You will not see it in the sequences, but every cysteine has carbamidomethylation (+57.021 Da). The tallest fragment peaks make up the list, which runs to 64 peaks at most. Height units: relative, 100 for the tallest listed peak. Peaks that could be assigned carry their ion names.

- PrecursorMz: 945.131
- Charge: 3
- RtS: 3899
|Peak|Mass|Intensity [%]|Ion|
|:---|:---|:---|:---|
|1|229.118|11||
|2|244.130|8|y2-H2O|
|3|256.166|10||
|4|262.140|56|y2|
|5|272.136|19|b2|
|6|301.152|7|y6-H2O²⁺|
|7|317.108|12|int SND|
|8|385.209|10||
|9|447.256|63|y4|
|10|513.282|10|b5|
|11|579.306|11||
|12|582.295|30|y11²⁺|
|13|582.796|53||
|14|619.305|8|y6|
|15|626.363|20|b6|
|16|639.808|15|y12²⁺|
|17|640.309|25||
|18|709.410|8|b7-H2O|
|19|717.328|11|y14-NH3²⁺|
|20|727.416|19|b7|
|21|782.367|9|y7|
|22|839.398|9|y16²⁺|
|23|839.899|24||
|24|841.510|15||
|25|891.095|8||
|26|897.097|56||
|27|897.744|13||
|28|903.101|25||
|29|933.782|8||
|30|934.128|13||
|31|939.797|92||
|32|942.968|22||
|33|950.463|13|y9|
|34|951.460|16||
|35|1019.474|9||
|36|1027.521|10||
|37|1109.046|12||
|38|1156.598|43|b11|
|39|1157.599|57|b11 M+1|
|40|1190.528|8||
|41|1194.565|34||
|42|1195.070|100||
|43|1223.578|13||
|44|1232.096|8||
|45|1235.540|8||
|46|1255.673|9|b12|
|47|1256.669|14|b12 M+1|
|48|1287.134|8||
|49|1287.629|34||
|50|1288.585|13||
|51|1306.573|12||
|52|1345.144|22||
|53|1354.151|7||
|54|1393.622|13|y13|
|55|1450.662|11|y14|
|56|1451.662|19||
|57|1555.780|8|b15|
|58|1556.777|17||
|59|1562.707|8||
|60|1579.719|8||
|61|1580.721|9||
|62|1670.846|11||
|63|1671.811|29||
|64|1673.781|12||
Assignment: RDGLALTLSNDVQGDDGRPAYGDGKDK
Reliability: 99%
PTMs: none
Monoisotopic mass: 2832.3638 Da
Matched intensity: 36%
Cleavages seen: 15 of 26
Observed mass: 2832.371 Da
Order not shown by the fragments: R1-D2, G3-A5, L8-D11, G17-R18, P19-A20, G22-D23, G24-K25, D26-K27

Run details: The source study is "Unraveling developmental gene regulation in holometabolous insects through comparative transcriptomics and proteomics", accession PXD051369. Derived from Bombyx mori. Experimental condition: material: whole animal; time: egg, freshly laid (white); stage: egg. Digested with trypsin. These are HCD spectra acquired on Orbitrap Exploris 480.